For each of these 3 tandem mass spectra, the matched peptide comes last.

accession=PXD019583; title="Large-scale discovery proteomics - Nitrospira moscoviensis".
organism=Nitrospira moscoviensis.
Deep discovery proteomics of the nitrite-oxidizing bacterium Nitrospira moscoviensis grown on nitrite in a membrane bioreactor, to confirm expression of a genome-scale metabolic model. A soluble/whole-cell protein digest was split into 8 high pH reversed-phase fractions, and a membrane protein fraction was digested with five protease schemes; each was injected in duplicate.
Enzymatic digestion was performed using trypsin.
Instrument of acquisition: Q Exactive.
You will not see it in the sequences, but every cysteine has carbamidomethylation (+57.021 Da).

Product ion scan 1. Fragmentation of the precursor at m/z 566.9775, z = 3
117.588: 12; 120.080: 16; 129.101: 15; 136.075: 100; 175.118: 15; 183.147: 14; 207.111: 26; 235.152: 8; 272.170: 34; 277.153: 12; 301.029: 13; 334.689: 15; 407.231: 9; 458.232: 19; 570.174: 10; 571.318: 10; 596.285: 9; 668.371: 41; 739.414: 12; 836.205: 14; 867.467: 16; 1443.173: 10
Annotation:
ion	m/z
y1	175.118
y2	272.170
y4	458.232
y5	571.318
y6	668.371
y6^2	334.689
y7	739.414
y9	867.467
b2	277.153
imm(Y)	136.075
Best hit: YLLAAEAVGAAPLGEPR at M+1
Reliability: 99%
Theoretical neutral mass: 1696.9148 Da | Intensity explained: 64% | Organism: Nitrospira moscoviensis | Neutral mass: 1697.911 Da (M+1 peak) | Order taken from the database: Y1-L2, L3-V8, G9-A10, G14-E15

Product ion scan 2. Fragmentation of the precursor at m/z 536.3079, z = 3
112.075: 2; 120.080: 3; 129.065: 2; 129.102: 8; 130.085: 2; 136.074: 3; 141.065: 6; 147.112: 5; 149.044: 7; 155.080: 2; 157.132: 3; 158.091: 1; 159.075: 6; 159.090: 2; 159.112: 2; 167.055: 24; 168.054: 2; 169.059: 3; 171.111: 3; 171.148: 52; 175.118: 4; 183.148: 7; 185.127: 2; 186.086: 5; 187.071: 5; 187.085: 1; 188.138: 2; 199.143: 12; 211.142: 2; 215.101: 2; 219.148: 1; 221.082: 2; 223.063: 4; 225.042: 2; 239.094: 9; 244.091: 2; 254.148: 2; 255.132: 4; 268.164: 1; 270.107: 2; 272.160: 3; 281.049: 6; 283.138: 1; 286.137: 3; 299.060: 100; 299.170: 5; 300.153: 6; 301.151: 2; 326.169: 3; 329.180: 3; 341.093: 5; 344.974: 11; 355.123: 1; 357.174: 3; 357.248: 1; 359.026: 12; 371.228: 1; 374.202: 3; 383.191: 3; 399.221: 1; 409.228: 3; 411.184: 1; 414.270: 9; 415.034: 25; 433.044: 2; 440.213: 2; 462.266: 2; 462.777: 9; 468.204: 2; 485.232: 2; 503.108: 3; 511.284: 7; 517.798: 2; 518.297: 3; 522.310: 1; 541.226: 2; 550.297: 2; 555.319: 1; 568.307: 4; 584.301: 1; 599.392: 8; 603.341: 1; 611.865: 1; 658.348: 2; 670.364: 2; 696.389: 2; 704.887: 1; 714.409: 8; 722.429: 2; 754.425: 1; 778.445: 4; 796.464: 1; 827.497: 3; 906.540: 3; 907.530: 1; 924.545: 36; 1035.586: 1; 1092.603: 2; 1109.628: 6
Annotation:
ion	m/z
y1	147.112
y3	357.248
y4	414.270
y6	599.392
y7	714.409
y8	827.497
y9	924.545
y9^2	462.777
y11	1109.628
y12^2	611.865
y14^2	704.887
y15^2	754.425
b2	199.143
b6	555.319
y1-H2O	129.102
y1-NH3	130.085
y9-H2O	906.540
y9-NH3	907.530
y10-NH3	1035.586
y10-H2O^2	517.798
y10-NH3^2	518.297
y11-NH3	1092.603
y12-NH3^2	603.341
y14-NH3^2	696.389
a2	171.148
GPI internal	268.164
GQP internal	283.138
VN(+0.98)A internal	286.137
IGQ internal	299.170
N(+0.98)AI internal	300.153
DGK internal	301.151
PID internal	326.169
N(+0.98)AIG internal	357.174
PIDG internal	383.191
VN(+0.98)AI internal	399.221
PIDGK internal	511.284
PIDGKG internal	568.307
Best hit: VVN(+0.98)AIGQPIDGKGPIK
Reliability: 98%
Theoretical neutral mass: 1605.9090 Da | Intensity explained: 40% | Organism: Nitrospira moscoviensis | Neutral mass: 1605.902 Da | Order taken from the database: N3-A4, G11-K12, P14-I15

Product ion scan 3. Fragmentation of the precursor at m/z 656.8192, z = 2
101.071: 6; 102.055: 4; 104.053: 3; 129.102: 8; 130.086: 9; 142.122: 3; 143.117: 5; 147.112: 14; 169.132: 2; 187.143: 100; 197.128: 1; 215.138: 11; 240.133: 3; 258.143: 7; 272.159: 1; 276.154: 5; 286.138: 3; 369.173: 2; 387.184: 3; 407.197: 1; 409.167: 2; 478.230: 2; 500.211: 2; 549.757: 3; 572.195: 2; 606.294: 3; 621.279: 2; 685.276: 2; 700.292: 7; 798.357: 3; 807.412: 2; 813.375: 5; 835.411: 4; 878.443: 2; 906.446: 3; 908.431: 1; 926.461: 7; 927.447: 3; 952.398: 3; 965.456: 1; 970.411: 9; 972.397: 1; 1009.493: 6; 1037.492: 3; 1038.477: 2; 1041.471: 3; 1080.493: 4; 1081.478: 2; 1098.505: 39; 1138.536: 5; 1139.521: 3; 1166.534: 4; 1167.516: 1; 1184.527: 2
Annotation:
ion	m/z
y1	147.112
y2	276.154
y3	407.197
y4	478.230
y6	700.292
y7	813.375
y8	926.461
y10	1098.505
y10^2	549.757
y11^2	606.294
b2	215.138
b3	272.159
b4	387.184
b8	835.411
b9	906.446
b10	1037.492
b11	1166.534
y1-H2O	129.102
y1-NH3	130.086
y2-H2O	258.143
y10-H2O	1080.493
y10-NH3	1081.478
b2-H2O	197.128
b4-H2O	369.173
a2	187.143
a8	807.412
a10	1009.493
a11	1138.536
IGD internal	286.138
imm(E)	102.055
imm(M)	104.053
Best hit: TIGDLIAEAMEK and a sodium ion in place of a proton (+21.982 Da), position not fixed by the fragments
Reliability: 90%
Organism: Nitrospira moscoviensis | Neutral mass: 1311.624 Da